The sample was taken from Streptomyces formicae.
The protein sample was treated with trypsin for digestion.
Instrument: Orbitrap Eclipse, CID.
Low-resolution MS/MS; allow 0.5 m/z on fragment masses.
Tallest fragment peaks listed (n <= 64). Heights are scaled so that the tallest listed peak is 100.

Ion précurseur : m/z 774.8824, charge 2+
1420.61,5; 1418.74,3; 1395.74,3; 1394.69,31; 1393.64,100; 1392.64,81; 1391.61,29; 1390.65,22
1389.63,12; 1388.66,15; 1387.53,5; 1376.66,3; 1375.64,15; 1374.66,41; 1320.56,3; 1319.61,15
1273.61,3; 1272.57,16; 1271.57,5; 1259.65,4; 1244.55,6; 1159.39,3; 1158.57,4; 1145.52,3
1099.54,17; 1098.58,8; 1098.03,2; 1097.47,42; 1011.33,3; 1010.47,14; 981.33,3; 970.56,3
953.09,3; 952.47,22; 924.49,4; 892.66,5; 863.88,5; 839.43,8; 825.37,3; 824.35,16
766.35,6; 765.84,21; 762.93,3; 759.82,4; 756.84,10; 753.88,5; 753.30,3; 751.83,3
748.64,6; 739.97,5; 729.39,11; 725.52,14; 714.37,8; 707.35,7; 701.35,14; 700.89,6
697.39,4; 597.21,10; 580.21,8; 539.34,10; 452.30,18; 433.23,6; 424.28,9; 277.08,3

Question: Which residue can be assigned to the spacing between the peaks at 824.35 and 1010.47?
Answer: A residue mass of 186.08, that of tryptophan (W), matches the observed gap of 186.12.

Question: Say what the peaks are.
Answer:
ion	m/z
y4+	597.21
y7+	824.35
y8+	1010.47
y9+	1097.47
b1+	452.30
b2+	539.34
b3+	725.52
b5+	839.43
b6+	952.47
b7+	1099.54
b8+	1259.65
b9+	1374.66
y3-NH3+	433.23
y4-NH3+	580.21
b3-H2O+	707.35
a1+	424.28
a3+	697.39
a6+	924.49
prec-H2O++	765.84
y7+ isotope	825.37
y8+ isotope	1011.33
b9+ isotope	1375.64

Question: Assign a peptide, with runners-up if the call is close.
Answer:
* (+304.21)-FSWGGIFC(+57.02)DR: almost certain

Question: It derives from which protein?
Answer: Uncharacterized protein (KY5_0905c, A0A291Q325), residues 200 to 209; it is shared, with other genes numbering 1.

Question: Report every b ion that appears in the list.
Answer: b1, b2, b3, b5, b6, b7, b8 and b9.